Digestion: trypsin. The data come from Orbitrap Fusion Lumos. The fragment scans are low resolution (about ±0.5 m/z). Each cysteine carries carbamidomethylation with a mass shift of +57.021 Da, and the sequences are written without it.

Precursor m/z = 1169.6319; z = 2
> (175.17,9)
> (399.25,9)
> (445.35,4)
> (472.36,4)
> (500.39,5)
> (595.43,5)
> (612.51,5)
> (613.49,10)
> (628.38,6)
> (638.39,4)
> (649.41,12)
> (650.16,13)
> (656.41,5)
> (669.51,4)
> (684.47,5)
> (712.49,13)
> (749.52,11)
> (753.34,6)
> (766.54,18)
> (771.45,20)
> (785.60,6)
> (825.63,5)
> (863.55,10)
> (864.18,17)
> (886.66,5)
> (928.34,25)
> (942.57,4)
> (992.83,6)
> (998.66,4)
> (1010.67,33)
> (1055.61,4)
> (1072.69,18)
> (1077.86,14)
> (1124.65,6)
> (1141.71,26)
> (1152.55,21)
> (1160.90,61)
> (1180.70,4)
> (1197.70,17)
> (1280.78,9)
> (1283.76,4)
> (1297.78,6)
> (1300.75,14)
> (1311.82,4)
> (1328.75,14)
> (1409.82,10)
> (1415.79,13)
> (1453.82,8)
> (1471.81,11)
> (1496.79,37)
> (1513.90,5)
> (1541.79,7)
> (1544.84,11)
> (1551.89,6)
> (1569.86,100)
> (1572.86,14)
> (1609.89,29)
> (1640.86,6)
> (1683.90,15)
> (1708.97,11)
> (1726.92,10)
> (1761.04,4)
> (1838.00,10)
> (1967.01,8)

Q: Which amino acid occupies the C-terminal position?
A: That is arginine (R).

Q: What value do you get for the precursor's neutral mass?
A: Using (m/z − 1.00728) × 2, the mass is 2337.249 Da.

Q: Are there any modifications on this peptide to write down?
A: No modification to report.

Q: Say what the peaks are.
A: 175.17 -> y1; 612.51 -> y6; 669.51 -> y7; 766.54 -> y8; 1010.67 -> y10; 1141.71 -> y11; 1297.78 -> y12; 649.41 -> y12++; 1513.90 -> y14; 863.55 -> y16++; 928.34 -> y17++; 1077.86 -> y20++; 613.49 -> b6; 712.49 -> b7; 825.63 -> b8; 1197.70 -> b11; 1328.75 -> b12; 1572.86 -> b14; 1726.92 -> b16; 749.52 -> y8-NH3; 1124.65 -> y11-NH3; 1280.78 -> y12-NH3; 1409.82 -> y13-NH3; 1496.79 -> y14-NH3; 1609.89 -> y15-NH3; 1838.00 -> y17-NH3; 1967.01 -> y18-NH3; 1180.70 -> b11-NH3; 1311.82 -> b12-NH3; 684.47 -> a7; 1300.75 -> a12; 1544.84 -> a14; 1708.97 -> b16-H2O or y16-NH3; 1160.90 -> precursor-H2O++

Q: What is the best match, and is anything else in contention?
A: ALGLEEVISERMPFPGPGLAVR
Posterior probability: 99%

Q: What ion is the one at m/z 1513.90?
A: m/z 1513.90 represents y14, namely the last 14 residues (SERMPFPGPGLAVR), charge 1+.

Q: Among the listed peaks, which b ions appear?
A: b6, b7, b8, b11, b12, b14 and b16.

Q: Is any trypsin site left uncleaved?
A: n = 1; after R11.

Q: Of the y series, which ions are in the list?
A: y1, y6, y7, y8, y10, y11, y12, y14, y16, y17 and y20.